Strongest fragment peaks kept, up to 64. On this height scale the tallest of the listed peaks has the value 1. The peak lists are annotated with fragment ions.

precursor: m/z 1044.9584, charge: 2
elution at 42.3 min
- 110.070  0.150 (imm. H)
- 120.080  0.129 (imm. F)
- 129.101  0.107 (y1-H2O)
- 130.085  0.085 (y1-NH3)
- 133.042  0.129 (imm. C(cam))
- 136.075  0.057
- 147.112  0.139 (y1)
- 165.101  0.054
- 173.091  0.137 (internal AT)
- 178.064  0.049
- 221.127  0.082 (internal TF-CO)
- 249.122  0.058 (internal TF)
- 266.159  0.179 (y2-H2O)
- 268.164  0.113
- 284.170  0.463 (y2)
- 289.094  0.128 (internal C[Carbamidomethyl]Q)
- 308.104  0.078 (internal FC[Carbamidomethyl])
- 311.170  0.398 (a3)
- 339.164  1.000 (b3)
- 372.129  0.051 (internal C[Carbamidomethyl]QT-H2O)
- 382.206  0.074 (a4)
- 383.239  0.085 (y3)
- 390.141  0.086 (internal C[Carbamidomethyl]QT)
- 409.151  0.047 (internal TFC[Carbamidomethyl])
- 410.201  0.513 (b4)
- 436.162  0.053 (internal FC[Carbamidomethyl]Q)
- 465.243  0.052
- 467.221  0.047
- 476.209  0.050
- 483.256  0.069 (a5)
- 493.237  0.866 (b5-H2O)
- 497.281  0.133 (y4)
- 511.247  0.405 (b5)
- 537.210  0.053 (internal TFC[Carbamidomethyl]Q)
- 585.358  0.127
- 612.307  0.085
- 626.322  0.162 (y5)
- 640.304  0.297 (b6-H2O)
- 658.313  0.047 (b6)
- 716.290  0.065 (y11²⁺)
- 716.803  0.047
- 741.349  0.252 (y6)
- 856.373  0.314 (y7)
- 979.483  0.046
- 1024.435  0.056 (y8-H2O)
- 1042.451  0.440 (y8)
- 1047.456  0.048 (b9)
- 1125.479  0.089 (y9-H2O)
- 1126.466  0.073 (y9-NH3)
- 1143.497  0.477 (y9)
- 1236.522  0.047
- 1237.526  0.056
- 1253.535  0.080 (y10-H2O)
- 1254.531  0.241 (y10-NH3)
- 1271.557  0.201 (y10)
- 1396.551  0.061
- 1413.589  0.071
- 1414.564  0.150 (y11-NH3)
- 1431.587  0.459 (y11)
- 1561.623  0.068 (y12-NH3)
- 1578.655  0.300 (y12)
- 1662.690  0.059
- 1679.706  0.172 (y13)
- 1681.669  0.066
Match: [Gln->pyro-Glu]-QNLATFC[Carbamidomethyl]QTWDDENVHK
Certainty: very high
Elemental formula: C90H129N25O31S
Monoisotopic mass: 2087.9007 Da
Precursor mass error: +0.7 ppm
Backbone bonds with an ion: 14 of 16
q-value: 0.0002
Measured neutral mass: 2087.902 Da
Stretches of unproven order: Q1-L3

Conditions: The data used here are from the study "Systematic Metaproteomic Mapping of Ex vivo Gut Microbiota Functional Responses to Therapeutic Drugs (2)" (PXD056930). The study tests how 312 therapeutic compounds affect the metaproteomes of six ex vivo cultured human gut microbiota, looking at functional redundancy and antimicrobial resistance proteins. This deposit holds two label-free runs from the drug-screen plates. Experimental condition: organism: human gut metagenome; material: feces (ex vivo cultured gut microbiota). The digestion used trypsin. Mass spectrometer: Orbitrap Exploris 480. Fragmentation method: HCD.